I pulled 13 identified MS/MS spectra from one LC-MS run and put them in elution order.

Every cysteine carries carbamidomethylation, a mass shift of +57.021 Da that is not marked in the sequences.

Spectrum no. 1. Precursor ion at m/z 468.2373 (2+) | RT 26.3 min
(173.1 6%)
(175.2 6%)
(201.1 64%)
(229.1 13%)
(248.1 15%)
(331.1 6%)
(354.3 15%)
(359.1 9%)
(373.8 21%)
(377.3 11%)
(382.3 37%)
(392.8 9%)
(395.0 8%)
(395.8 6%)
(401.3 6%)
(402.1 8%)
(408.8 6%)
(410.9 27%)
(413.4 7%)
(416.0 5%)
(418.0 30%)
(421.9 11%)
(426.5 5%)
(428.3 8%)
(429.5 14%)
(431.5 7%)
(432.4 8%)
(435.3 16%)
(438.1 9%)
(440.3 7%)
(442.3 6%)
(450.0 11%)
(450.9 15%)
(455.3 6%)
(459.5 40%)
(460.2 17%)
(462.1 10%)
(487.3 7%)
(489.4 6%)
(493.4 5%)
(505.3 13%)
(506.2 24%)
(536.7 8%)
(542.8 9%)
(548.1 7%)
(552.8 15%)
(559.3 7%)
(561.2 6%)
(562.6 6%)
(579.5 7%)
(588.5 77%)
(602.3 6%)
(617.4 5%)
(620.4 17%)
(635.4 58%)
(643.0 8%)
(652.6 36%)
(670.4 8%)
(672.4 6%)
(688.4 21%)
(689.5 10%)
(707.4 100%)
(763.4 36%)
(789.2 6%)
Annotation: 248.1 -> y2 +TK, 377.3 -> y3 +E, 505.3 -> y4 +K, 620.4 -> y5 +D, 707.4 -> y6 +S, 354.3 -> y6(2+), 410.9 -> y7(2+) +L, 229.1 -> b2 +DL, 559.3 -> b5 +SDK, 688.4 -> b6 +E, 487.3 -> y4-H2O, 602.3 -> y5-H2O, 670.4 -> b6-H2O, 201.1 -> a2, 459.5 -> parent-H2O(2+), 689.5 -> b6+i
ID: DLSDKETK (0.99)
Chemical formula: C38H66N10O17 | Neutral mass: 934.460 Da

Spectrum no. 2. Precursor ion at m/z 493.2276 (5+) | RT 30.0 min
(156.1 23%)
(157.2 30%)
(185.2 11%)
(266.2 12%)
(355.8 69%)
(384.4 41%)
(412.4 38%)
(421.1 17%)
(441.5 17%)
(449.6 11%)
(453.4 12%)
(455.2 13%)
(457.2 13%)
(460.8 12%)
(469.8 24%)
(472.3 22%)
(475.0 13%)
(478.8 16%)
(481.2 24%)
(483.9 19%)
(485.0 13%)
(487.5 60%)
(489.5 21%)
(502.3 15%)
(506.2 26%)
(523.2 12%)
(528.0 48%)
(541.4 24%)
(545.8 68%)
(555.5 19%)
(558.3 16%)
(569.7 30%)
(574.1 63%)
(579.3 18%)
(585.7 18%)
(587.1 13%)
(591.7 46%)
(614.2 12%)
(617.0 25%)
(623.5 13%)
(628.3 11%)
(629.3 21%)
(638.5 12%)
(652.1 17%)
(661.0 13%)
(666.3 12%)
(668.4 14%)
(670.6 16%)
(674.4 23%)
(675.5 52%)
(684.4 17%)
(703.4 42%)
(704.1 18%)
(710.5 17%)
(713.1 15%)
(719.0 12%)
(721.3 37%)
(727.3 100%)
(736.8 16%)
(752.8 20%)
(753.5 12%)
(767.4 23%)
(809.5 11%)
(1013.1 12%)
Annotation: 156.1 -> y1 +H, 421.1 -> y3 +HQ, 558.3 -> y4 +H, 629.3 -> y5 +A, 412.4 -> y7(2+) +GH, 469.8 -> y8(2+) +D, 684.4 -> y12(2+), 752.8 -> y13(2+) +H, 809.5 -> y14(2+) +I, 703.4 -> y18(3+), 579.3 -> b6, 266.2 -> b3-H2O or y2-H2O, 727.3 -> y19(3+) or b20(3+)
ID: VAIASHEHIHQEGDDGHAHHQH (0.99)
Chemical formula: C103H148N38O34 | Neutral mass: 2461.102 Da

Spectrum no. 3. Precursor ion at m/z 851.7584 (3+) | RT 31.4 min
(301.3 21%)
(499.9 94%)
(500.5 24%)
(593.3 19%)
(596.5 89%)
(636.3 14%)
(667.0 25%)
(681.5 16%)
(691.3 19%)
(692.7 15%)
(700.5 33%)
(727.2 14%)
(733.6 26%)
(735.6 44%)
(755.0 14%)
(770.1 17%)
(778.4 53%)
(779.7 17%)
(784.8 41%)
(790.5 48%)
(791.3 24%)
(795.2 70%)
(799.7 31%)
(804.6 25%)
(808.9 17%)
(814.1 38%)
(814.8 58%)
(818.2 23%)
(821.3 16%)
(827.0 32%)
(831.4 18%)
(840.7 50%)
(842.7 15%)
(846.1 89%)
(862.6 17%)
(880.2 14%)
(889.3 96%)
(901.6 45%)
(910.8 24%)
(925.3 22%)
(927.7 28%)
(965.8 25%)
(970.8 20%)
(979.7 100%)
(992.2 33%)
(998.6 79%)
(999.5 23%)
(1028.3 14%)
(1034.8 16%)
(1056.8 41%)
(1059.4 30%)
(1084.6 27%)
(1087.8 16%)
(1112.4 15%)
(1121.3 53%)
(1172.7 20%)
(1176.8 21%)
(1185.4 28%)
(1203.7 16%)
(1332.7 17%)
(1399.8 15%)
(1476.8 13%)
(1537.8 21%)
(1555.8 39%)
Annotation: 596.5 -> y6, 733.6 -> y7 +H, 804.6 -> y8 +A, 901.6 -> y9 +P, 998.6 -> y10 +P, 499.9 -> y10(2+), 1172.7 -> y12 +SS, 1332.7 -> y13 +C, 667.0 -> y13(2+), 735.6 -> y14(2+) +H, 799.7 -> y15(2+) +K, 927.7 -> y17(2+) +QK, 992.2 -> y18(2+) +E, 1056.8 -> y19(2+) +E, 1121.3 -> y20(2+) +E, 1185.4 -> y21(2+) +Q, 1084.6 -> b9, 691.3 -> b11(2+) +HC, 1555.8 -> b13 +SS, 778.4 -> b13(2+), 827.0 -> b14(2+) +P, 910.8 -> b16(2+) +PA, 979.7 -> b17(2+) +H, 1028.3 -> b18(2+) +P, 1203.7 -> b10-H2O, 818.2 -> b14-H2O(2+), 790.5 -> y21(3+) or y15-H2O(2+), 846.1 -> parent-H2O(3+), 999.5 -> y10+i
ID: LAQEEEQKKHCSSPPAHPPGVAR (0.99)
Chemical formula: C108H173N35O35S | Neutral mass: 2552.253 Da

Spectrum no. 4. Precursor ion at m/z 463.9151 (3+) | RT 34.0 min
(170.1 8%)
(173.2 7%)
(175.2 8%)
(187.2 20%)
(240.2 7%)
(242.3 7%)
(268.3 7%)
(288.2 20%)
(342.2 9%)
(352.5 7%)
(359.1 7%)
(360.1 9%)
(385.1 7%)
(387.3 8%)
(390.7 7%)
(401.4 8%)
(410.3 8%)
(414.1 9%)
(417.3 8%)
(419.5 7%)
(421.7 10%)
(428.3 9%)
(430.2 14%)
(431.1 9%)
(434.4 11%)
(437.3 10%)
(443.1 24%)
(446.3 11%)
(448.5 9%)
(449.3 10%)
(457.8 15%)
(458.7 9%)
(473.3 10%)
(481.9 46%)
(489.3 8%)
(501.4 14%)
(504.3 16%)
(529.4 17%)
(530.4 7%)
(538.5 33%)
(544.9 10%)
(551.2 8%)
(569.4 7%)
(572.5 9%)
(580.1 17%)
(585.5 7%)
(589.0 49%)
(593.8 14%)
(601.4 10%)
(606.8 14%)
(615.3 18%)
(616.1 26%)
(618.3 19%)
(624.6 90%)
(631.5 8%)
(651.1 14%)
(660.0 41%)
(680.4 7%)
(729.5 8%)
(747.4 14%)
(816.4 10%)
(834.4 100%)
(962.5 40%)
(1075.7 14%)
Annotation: 175.2 -> y1 +R, 288.2 -> y2 +I, 417.3 -> y3 +E, 504.3 -> y4 +S, 618.3 -> y5 +N, 747.4 -> y6 +E, 834.4 -> y7 +S, 962.5 -> y8 +K, 481.9 -> y8(2+), 1075.7 -> y9 +L, 538.5 -> y9(2+), 589.0 -> y10(2+) +T, 624.6 -> y11(2+) +A, 660.0 -> y12(2+) +A, 428.3 -> b5, 729.5 -> y6-H2O, 816.4 -> y7-H2O, 529.4 -> y9-H2O(2+), 410.3 -> b5-H2O
ID: AAATLKSENSEIR (0.99)
Chemical formula: C57H100N18O22 | Neutral mass: 1388.723 Da

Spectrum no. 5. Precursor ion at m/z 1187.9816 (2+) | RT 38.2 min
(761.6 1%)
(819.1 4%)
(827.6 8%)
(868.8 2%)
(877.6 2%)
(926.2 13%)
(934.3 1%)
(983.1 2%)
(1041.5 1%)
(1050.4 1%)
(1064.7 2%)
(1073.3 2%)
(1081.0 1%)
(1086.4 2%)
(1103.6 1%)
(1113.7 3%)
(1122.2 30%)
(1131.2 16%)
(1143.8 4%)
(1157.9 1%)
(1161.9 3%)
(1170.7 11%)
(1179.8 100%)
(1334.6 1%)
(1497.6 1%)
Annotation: 827.6 -> y14(2+), 926.2 -> b17(2+), 1122.2 -> b20(2+) +NYD
ID: SQGGYNDRYSSGGSYRDNYDN (0.90)
Chemical formula: C97H135N31O40 | Neutral mass: 2373.949 Da

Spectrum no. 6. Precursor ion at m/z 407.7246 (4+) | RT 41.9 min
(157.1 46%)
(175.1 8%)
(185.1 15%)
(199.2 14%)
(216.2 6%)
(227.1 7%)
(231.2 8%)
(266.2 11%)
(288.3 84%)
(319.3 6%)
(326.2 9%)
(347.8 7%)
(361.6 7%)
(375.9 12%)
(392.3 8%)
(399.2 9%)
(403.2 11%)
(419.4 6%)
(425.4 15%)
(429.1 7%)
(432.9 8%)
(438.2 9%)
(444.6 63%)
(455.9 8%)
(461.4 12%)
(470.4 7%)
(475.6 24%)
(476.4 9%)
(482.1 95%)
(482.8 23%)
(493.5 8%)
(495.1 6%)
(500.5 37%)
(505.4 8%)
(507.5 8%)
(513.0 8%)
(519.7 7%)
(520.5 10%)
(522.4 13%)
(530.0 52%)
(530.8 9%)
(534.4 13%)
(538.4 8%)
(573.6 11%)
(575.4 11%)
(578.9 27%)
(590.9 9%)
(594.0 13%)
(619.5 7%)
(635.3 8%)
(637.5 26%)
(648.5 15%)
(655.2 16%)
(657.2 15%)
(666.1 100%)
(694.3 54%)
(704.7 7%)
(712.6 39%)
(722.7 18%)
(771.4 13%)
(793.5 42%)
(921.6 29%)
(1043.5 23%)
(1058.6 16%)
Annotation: 175.1 -> y1 +R, 288.3 -> y2 +L, 403.2 -> y3 +D, 534.4 -> y4 +M, 694.3 -> y5 +C, 793.5 -> y6 +V, 921.6 -> y7 +K, 461.4 -> y7(2+), 1058.6 -> y8 +H, 530.0 -> y8(2+), 594.0 -> y9(2+) +K, 637.5 -> y10(2+) +S, 425.4 -> y10(3+), 666.1 -> y11(2+) +G, 444.6 -> y11(3+), 722.7 -> y12(2+) +L, 482.1 -> y12(3+), 519.7 -> y13(3+) +L, 185.1 -> b2 +AL, 157.1 -> y1-H2O or a2
ID: ALLGSKHKVCMDLR (0.99)
Chemical formula: C69H122N22O19S2 | Neutral mass: 1626.869 Da

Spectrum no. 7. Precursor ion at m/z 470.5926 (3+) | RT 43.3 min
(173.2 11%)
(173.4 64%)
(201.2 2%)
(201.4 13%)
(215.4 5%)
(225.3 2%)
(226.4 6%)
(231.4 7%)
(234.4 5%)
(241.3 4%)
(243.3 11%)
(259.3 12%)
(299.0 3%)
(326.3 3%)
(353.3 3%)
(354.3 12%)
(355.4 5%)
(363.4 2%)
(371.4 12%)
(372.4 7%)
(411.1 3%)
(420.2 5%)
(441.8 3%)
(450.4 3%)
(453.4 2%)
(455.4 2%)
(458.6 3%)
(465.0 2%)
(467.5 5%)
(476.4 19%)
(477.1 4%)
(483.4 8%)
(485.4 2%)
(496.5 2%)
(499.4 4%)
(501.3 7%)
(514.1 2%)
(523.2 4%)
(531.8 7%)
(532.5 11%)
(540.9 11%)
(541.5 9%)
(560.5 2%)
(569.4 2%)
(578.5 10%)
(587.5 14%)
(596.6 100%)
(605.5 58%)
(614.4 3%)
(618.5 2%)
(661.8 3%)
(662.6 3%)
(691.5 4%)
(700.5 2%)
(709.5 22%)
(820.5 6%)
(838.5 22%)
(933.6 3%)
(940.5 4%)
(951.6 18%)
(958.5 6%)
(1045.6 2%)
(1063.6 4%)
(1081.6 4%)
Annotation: 234.4 -> y2 +SK, 371.4 -> y3 +H, 499.4 -> y4 +K, 596.6 -> y5 +P, 709.5 -> y6 +L, 838.5 -> y7 +E, 951.6 -> y8 +L, 476.4 -> y8(2+), 540.9 -> y9(2+) +E, 605.5 -> y10(2+) +E, 201.4 -> b2 +SL, 353.3 -> y3-H2O, 354.3 -> y3-NH3, 578.5 -> y5-H2O, 173.4 -> a2
ID: SLEELELPKHSK (0.99)
Chemical formula: C62H104N16O21 | Neutral mass: 1408.756 Da

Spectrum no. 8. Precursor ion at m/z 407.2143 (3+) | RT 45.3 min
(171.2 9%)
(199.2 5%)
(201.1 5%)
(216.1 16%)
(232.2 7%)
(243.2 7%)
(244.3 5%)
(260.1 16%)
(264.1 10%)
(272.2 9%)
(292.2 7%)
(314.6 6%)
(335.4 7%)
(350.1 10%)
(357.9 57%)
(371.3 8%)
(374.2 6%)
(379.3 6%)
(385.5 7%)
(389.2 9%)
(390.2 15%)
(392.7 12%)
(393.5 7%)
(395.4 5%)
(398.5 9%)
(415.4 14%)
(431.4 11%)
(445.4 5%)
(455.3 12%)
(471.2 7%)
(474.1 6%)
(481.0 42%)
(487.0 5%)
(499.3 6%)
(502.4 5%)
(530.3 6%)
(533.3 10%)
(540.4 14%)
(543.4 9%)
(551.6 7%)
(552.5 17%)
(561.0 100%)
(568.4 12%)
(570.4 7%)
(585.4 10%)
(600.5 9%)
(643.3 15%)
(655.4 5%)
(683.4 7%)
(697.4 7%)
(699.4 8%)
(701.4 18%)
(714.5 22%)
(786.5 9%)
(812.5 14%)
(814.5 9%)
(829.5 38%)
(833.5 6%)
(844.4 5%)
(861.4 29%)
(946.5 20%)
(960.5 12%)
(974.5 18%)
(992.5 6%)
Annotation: 445.4 -> y4, 714.5 -> y6 +LR, 357.9 -> y6(2+), 829.5 -> y7 +D, 561.0 -> y9(2+) +CM, 243.2 -> y2-NH3, 697.4 -> y6-NH3, 812.5 -> y7-NH3, 379.3 -> b6-H2O(2+), 232.2 -> a2, 260.1 -> b2 or y2, 481.0 -> y8(2+) or b8(2+), 960.5 -> b8 or y8
ID: VCMDLRANLK (0.99)
Chemical formula: C50H90N16O15S2 | Neutral mass: 1218.621 Da

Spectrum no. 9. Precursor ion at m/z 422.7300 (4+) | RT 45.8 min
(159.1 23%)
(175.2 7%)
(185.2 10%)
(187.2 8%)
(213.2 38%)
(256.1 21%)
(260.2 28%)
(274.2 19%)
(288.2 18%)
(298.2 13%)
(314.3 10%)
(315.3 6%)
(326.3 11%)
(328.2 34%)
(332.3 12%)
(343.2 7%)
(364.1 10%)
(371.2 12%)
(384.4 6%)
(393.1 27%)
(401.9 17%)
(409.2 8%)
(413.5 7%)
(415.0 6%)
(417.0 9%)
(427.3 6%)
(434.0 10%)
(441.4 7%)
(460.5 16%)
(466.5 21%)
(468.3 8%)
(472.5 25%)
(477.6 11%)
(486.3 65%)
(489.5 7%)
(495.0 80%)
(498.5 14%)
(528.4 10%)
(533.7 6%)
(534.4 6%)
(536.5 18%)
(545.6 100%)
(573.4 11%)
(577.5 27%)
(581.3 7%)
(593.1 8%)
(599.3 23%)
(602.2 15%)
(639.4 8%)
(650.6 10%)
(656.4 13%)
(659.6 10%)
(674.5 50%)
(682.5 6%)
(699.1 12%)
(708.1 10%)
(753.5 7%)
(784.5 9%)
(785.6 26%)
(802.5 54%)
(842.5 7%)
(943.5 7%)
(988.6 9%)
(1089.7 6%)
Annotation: 332.3 -> y3 +GKK, 460.5 -> y4 +K, 573.4 -> y5 +L, 674.5 -> y6 +T, 802.5 -> y7 +Q, 988.6 -> y8 +W, 495.0 -> y8(2+), 1089.7 -> y9 +T, 545.6 -> y9(2+), 364.1 -> y9(3+), 602.2 -> y10(2+) +I, 659.6 -> y11(2+) +D, 708.1 -> y12(2+) +P, 472.5 -> y12(3+), 274.2 -> b3 +ASD, 371.2 -> b4 +P, 599.3 -> b6 +DI, 314.3 -> y3-H2O, 656.4 -> y6-H2O, 784.5 -> y7-H2O, 785.6 -> y7-NH3, 536.5 -> y9-H2O(2+), 593.1 -> y10-H2O(2+), 650.6 -> y11-H2O(2+), 256.1 -> b3-H2O, 468.3 -> b5-H2O, 581.3 -> b6-H2O, 343.2 -> a4, 401.9 -> y7(2+) or y10(3+), 699.1 -> y12-H2O(2+) or b13-NH3(2+)
ID: ASDPDITWQTLKGKK (0.99)
Chemical formula: C75H122N20O24 | Neutral mass: 1686.891 Da

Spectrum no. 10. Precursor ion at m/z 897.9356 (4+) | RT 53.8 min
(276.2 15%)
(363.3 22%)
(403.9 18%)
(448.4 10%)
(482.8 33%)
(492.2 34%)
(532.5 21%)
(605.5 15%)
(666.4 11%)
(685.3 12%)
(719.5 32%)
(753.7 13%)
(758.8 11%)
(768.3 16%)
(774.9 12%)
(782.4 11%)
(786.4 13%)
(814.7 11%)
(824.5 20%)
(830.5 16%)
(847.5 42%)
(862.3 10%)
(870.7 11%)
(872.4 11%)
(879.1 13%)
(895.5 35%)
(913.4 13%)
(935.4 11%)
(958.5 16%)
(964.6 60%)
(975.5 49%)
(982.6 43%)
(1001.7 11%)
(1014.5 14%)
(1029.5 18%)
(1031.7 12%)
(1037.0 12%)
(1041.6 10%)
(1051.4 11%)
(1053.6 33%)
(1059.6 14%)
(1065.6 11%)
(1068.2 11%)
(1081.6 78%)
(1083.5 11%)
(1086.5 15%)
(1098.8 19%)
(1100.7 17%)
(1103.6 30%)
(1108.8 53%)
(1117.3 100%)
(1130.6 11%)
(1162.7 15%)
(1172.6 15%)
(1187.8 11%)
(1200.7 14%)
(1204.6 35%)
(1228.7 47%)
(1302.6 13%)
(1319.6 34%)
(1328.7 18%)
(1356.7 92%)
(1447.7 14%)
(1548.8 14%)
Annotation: 276.2 -> y2 +TR, 363.3 -> y3 +S, 492.2 -> y4 +E, 605.5 -> y5 +L, 719.5 -> y6 +N, 847.5 -> y7 +Q, 975.5 -> y8 +Q, 1103.6 -> y9 +Q, 1204.6 -> y10 +T, 1319.6 -> y11 +D, 1447.7 -> y12 +Q, 1548.8 -> y13 +T, 774.9 -> y13(2+), 1117.3 -> y19(2+), 666.4 -> b6, 824.5 -> b8 +SA, 895.5 -> b9 +A, 448.4 -> b9(2+), 982.6 -> b10 +S, 1081.6 -> b11 +V, 1228.7 -> b12 +F, 1356.7 -> b13 +Q, 830.5 -> y7-NH3, 958.5 -> y8-NH3, 1086.5 -> y9-NH3, 1302.6 -> y11-NH3, 1059.6 -> y18-H2O(2+), 1053.6 -> a11, 1200.7 -> a12, 1328.7 -> a13
ID: RLLGPESAASVFQPQSEENTQDTQQQNLESTR (0.99)
Chemical formula: C148H238N46O58 | Neutral mass: 3587.713 Da

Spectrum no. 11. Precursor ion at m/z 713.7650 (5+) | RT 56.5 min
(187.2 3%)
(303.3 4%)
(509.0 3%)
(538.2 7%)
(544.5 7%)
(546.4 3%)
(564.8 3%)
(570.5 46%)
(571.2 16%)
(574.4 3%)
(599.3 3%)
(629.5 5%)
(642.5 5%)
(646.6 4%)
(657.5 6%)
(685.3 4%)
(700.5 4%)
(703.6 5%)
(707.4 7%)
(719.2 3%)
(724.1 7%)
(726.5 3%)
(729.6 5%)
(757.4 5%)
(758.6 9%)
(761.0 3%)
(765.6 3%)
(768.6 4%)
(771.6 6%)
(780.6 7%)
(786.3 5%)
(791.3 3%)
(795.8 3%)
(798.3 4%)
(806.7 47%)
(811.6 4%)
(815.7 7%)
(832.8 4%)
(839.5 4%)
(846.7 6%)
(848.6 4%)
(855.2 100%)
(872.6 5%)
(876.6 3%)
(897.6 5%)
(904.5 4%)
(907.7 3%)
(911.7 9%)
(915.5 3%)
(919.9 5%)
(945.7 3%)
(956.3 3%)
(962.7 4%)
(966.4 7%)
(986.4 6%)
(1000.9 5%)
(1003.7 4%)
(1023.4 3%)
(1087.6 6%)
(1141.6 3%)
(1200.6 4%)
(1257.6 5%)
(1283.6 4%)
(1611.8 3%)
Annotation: 303.3 -> y2 +KR, 966.4 -> y8, 1200.6 -> y10 +PH, 1257.6 -> y11 +G, 629.5 -> y11(2+), 1611.8 -> y15, 806.7 -> y15(2+), 855.2 -> y16(2+) +P, 911.7 -> y17(2+) +L, 1003.7 -> y19(2+) +AL, 1141.6 -> y21(2+) +YL, 786.3 -> b8, 986.4 -> b10 +AE, 1087.6 -> b11 +T, 1283.6 -> b13 +PV, 872.6 -> b17(2+)
ID: ATKSPDEGAETPVYLALLPPGAEGPHGQYVSEKR (0.90)
Chemical formula: C158H246N42O52 | Neutral mass: 3563.789 Da

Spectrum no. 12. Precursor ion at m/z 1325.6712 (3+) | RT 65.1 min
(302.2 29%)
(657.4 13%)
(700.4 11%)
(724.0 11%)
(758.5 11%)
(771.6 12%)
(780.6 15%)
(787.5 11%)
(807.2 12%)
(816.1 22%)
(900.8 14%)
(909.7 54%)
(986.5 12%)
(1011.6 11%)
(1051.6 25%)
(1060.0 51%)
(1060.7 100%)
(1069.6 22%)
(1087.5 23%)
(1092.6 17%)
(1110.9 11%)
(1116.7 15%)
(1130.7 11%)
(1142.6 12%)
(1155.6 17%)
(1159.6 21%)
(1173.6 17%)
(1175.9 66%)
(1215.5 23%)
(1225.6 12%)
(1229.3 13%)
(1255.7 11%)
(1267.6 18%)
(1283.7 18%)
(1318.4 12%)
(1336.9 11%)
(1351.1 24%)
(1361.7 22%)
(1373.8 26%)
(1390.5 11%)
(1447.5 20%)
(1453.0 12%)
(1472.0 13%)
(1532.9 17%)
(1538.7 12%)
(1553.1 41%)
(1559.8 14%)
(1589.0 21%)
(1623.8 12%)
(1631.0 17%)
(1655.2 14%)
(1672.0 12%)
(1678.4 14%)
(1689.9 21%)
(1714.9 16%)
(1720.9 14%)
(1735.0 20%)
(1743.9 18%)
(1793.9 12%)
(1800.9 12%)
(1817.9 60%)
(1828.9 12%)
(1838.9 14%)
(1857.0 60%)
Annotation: 302.2 -> y2 +PW, 758.5 -> y6, 1011.6 -> y19(2+), 1060.0 -> y20(2+) +P, 1116.7 -> y21(2+) +L, 1623.8 -> y31(2+), 986.5 -> b10, 1087.5 -> b11 +T, 1283.7 -> b13 +PV, 724.0 -> b14(2+) +Y, 780.6 -> b15(2+) +L, 1631.0 -> b16 +A, 816.1 -> b16(2+), 1743.9 -> b17 +L, 1857.0 -> b18 +L, 1175.9 -> b24(2+), 1373.8 -> y12-H2O, 1069.6 -> b11-H2O, 1838.9 -> b18-H2O, 1714.9 -> b34-H2O(2+), 1255.7 -> a13, 1225.6 -> b36(3+) or y35(3+), 1559.8 -> b15 or y29(2+)
ID: ATKSPDEGAETPVYLALLPPGANGPHGQFVSDKTVQPW (0.90)
Chemical formula: C180H272N46O56 | Neutral mass: 3973.992 Da

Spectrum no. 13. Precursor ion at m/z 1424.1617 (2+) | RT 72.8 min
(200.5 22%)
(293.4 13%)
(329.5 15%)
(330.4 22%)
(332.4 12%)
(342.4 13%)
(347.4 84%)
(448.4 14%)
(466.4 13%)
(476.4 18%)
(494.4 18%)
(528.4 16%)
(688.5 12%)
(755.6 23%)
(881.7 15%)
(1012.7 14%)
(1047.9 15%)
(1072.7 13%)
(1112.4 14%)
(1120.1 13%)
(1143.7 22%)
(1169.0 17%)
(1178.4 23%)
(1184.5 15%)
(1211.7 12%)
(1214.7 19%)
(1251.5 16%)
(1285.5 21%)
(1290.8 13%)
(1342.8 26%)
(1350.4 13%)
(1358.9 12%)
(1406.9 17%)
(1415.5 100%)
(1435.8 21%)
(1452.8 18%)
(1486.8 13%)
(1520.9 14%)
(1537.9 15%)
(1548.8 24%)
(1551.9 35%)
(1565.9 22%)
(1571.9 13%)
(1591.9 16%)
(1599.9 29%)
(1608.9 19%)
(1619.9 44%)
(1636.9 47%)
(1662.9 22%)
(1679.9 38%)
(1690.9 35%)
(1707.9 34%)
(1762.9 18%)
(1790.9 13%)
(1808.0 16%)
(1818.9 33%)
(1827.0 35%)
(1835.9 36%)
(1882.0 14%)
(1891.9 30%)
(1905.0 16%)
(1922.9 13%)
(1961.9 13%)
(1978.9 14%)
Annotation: 755.6 -> y6, 1012.7 -> y9 +SGL, 1211.7 -> y11 +AQ, 1551.9 -> y14 +RLA, 1679.9 -> y15 +Q, 1827.0 -> y16 +F, 1251.5 -> y22(2+), 347.4 -> b3 +QAF, 494.4 -> b4 +F, 1452.8 -> b12, 1565.9 -> b13 +L, 1636.9 -> b14 +A, 1707.9 -> b15 +A, 1835.9 -> b16 +Q, 1922.9 -> b17 +S, 1358.9 -> b24(2+), 1662.9 -> y15-NH3, 476.4 -> b4-H2O, 688.5 -> b6-H2O, 1435.8 -> b12-NH3, 1548.8 -> b13-NH3, 1619.9 -> b14-NH3, 1690.9 -> b15-NH3, 1818.9 -> b16-NH3, 1905.0 -> b17-H2O, 466.4 -> a4, 1537.9 -> a13, 1608.9 -> a14, 1808.0 -> a16, 1415.5 -> parent-H2O(2+)
ID: QAFFPDEGEFQRLAAQSGLYESDEL (0.99)
Chemical formula: C127H183N31O44 | Neutral mass: 2846.309 Da

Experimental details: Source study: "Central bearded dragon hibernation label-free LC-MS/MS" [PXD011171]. Species sampled: Pogona vitticeps. The proteins were cleaved with trypsin. Tandem mass spectra were obtained on Orbitrap Fusion Lumos. Fragments were measured at unit resolution, so match them within 0.5 m/z.